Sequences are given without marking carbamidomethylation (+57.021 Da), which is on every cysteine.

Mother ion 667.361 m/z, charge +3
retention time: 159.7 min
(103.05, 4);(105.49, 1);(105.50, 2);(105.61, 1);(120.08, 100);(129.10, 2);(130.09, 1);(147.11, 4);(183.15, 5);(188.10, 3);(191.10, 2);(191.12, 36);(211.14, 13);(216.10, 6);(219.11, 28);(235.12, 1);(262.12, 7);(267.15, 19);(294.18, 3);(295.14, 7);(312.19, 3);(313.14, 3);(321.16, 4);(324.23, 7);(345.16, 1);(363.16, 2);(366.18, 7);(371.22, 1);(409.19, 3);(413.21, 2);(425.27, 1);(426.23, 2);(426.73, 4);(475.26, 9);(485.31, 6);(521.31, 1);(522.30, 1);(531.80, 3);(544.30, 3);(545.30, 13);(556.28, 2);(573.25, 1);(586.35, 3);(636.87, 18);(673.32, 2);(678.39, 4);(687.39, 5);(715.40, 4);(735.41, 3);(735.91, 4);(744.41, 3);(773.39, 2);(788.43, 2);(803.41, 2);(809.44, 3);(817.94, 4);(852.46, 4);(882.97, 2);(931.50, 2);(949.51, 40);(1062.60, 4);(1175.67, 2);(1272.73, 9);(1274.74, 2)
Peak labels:
147.11 → y1 +K
485.31 → y5
586.35 → y6 +T
715.40 → y7 +E
852.46 → y8 +H
426.73 → y8^2
949.51 → y9 +P
475.26 → y9^2
1062.60 → y10 +L
531.80 → y10^2
1175.67 → y11 +L
1272.73 → y12 +P
636.87 → y12^2
687.39 → y13^2 +T
744.41 → y14^2 +N
817.94 → y15^2 +F
219.11 → b2 +AF
366.18 → b3 +F
129.10 → y1-H2O
130.09 → y1-NH3
371.22 → y4-NH3
931.50 → y9-H2O
678.39 → y13-H2O^2
735.41 → y14-H2O^2
735.91 → y14-NH3^2
809.44 → y15-NH3^2
882.97 → y16-NH3^2
191.12 → a2
183.15 → int. PL-CO
188.10 → int. NT-CO
211.14 → int. PL
216.10 → int. NT
235.12 → int. PH
262.12 → int. FN
267.15 → int. FF-CO
294.18 → int. TPL-H2O
295.14 → int. FF
312.19 → int. TPL
324.23 → int. PLL
345.16 → int. FNT-H2O
363.16 → int. FNT
409.19 → int. FFN
425.27 → int. TPLL
426.23 → int. NTPL
120.08 → imm(F)
Best hit: AFFFNTPLLPHETPAGLK
Est. probability: 0.99
Cleavages seen: 13 of 17 | Taxon: Physcomitrium patens | Residues the ladder does not order: A1-F2, P14-L17

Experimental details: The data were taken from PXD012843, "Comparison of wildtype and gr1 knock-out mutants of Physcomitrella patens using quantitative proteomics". The sample was sourced from Physcomitrium patens. Conditions of this sample: material: protonema; treatment: low light; mixed genotypes: wild type background (plastid roGFP2 sensor line) and gr1 knockout. The digest was prepared with trypsin. MS/MS on Q Exactive, fragmentation by HCD.